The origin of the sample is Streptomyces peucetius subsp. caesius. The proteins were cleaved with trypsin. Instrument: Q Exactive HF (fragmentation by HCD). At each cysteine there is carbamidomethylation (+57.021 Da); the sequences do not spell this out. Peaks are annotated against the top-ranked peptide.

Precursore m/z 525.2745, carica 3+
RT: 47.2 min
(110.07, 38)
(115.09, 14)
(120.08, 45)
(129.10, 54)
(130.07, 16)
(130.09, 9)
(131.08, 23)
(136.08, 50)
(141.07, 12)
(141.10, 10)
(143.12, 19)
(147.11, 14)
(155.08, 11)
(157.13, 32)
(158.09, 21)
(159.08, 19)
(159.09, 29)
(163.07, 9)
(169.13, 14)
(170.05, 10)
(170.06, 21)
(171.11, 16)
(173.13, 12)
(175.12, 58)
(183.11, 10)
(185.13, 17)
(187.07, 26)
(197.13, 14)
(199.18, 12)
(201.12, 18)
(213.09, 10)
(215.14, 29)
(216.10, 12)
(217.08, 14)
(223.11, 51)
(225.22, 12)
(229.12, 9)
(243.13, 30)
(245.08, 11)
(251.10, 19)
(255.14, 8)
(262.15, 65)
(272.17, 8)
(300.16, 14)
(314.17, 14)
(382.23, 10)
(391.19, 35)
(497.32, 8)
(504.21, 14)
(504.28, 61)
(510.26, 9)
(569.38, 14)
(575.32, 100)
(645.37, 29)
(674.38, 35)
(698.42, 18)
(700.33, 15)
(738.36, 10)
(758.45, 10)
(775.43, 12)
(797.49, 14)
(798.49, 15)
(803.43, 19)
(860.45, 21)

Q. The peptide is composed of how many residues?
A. Length: 15 residues.

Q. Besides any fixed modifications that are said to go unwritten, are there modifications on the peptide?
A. No modification to report.

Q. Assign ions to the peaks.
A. y1 175.12; y2 262.15; y3 391.19; y4 504.28; y5 575.32; y6 674.38; y7 803.43; y8 860.45; b2 243.13; b3 314.17; y1-NH3 158.09; a2 215.14; int. ELG 300.16

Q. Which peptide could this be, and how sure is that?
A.
1. LEAASELGEVALESR - 99%

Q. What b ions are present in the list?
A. b2 and b3.

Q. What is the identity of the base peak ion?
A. m/z 575.32 is labelled y5, which refers to the last 5 residues (ALESR), charge 1+.